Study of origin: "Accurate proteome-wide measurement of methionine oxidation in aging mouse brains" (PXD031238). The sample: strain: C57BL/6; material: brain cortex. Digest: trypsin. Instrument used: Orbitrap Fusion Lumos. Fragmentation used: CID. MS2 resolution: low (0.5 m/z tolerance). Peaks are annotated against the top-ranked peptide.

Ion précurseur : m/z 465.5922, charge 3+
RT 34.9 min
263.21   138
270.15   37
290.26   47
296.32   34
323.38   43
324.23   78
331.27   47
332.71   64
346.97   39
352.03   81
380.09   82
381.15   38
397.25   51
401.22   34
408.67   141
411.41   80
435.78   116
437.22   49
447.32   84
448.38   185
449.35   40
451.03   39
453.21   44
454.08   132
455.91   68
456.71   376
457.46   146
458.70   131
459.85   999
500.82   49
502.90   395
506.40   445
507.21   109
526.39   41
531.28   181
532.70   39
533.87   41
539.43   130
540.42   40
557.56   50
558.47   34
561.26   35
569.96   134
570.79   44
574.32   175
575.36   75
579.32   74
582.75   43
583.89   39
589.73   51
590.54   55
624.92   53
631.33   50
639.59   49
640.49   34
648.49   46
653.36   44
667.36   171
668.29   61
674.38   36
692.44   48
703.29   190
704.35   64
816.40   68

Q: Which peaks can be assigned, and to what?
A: y3 = 331.27, y5 = 574.32, y6 = 703.29, y6++ = 352.03, y7 = 816.40, y7++ = 408.67, b5 = 579.32, b6 = 692.44, b7++ = 411.41, y5 M+1 = 575.36, y6 M+1 = 704.35

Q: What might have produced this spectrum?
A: VQHLTLENEALK
Est. probability: 99%

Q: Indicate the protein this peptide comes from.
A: Kinesin-like protein KIFC2 (Kifc2, O08672), residues 236 to 247.

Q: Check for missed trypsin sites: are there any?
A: None present.

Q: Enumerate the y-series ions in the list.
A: y3, y5, y6 and y7.